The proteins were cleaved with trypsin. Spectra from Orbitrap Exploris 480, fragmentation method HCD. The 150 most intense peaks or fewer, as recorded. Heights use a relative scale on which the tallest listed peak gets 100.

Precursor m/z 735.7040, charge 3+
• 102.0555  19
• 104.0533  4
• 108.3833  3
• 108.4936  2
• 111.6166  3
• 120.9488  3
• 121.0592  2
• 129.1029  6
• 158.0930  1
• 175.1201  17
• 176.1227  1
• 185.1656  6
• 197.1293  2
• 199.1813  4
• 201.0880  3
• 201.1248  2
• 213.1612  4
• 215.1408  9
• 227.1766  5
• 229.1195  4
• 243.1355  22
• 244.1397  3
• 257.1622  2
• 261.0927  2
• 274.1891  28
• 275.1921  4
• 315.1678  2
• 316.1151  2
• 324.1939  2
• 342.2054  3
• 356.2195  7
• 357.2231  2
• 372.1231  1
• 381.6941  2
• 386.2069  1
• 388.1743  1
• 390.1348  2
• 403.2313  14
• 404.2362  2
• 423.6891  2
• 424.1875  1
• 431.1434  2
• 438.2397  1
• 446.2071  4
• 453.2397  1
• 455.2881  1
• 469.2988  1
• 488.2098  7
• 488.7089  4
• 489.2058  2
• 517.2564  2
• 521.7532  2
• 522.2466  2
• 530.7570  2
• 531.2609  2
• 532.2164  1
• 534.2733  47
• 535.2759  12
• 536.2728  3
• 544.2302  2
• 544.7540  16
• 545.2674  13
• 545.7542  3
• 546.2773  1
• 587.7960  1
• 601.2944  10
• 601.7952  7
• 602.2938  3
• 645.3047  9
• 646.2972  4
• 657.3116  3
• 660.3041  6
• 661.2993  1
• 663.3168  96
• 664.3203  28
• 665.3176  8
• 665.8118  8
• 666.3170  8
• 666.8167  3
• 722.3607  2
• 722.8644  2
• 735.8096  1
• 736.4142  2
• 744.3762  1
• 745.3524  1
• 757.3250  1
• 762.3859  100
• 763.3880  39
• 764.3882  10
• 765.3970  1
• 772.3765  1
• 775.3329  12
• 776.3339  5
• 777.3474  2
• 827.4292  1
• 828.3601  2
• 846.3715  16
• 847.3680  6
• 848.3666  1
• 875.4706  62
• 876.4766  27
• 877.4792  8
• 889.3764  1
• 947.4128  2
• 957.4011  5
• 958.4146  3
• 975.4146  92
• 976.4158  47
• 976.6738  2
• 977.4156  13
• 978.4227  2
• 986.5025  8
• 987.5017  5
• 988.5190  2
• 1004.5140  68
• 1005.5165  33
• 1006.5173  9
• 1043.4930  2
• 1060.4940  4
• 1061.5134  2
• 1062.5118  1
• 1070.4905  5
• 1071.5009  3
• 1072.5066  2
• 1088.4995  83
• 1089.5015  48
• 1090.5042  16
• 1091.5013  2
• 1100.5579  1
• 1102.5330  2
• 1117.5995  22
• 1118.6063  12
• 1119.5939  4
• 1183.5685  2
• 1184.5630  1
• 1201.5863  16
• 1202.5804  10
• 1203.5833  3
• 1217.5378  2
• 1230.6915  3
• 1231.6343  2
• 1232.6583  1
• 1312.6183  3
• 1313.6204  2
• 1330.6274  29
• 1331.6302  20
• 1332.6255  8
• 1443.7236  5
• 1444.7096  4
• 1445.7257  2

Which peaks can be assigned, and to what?
762.3859: y6, 663.3168: y5, 975.4146: b9, 1088.4995: b10, 1004.5140: y8, 875.4706: y7, 1089.5015: b10 iso1, 534.2733: y4, 976.4158: b9 iso1, 763.3880: y6 iso1, 1005.5165: y8 iso1, 1330.6274: b12, 664.3203: y5 iso1, 274.1891: y2, 876.4766: y7 iso1, 1117.5995: y9, 243.1355: internal-EL, 1331.6302: b12 iso1, 102.0555: immonium E, 175.1201: y1, 1201.5863: b11, 1090.5042: b10 iso2, 846.3715: b8, 544.7540: b10 2+, 403.2313: y3, 977.4156: b9 iso2, 1118.6063: y9 iso1, 775.3329: b7, 535.2759: y4 iso1, 1202.5804: b11 iso1, 764.3882: y6 iso2, 601.2944: b11 2+, 1006.5173: y8 iso2, 215.1408: internal-EL-CO, 645.3047: y5-H2O, 1332.6255: b12 iso2, 665.8118: b12 2+, 986.5025: y8-H2O, 666.3170: b12 2+ iso1, 877.4792: y7 iso2, 665.3176: y5 iso2, 488.2098: b9 2+, 356.2195: internal-ELL, 601.7952: b11 2+ iso1, 847.3680: b8 iso1, 185.1656: internal-LV-CO, 660.3041: b6, 1070.4905: b10-H2O, 227.1766: internal-LL, 1443.7236: b13, 776.3339: b7 iso1, 957.4011: b9-H2O, 987.5017: y8-H2O iso1, 488.7089: b9 2+ iso1, 229.1195: internal-VE, 104.0533: immonium M, 213.1612: internal-LV, 199.1813: internal-LL-CO, 275.1921: y2 iso1, 446.2071: b4, 602.2938: b11 2+ iso2, 1203.5833: b11 iso2, 201.0880: internal-AE, 1312.6183: b12-H2O, 1230.6915: y10, 342.2054: internal-ELV, 666.8167: b12 2+ iso2, 1071.5009: b10-H2O iso1, 244.1397: internal-EL iso1, 431.1434: internal-DDAE, 489.2058: internal-VEME, 404.2362: y3 iso1, 257.1622: y2-NH3, 722.8644: b13 2+ iso1, 722.3607: b13 2+, 978.4227: b9 iso3, 947.4128: a9, 201.1248: internal-VE-CO, 1183.5685: b11-H2O, 1091.5013: b10 iso3, 324.1939: internal-ELV-H2O, 315.1678: b3, 261.0927: internal-EM, 1072.5066: b10-H2O iso2, 390.1348: internal-EME, 1313.6204: b12-H2O iso1, 381.6941: y6 2+, 316.1151: internal-DAE, 423.6891: b8 2+, 828.3601: b8-H2O, 357.2231: internal-ELL iso1, 848.3666: b8 iso2, 765.3970: y6 iso3, 158.0930: y1-NH3, 1184.5630: b11-H2O iso1, 424.1875: b8 2+ iso1, 744.3762: y6-H2O, 757.3250: b7-H2O, 386.2069: y3-NH3, 438.2397: y7 2+, 176.1227: y1 iso1, 372.1231: internal-EME-H2O, 388.1743: b7 2+, 455.2881: internal-LELV, 745.3524: y6-NH3

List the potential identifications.
KADMVDDAELLELVEMEVR
Assignment confidence: confident, 99%

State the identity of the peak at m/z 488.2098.
The signal at m/z 488.2098 is annotated b9 2+: the first 9 residues (KADMVDDAE), charge 2+.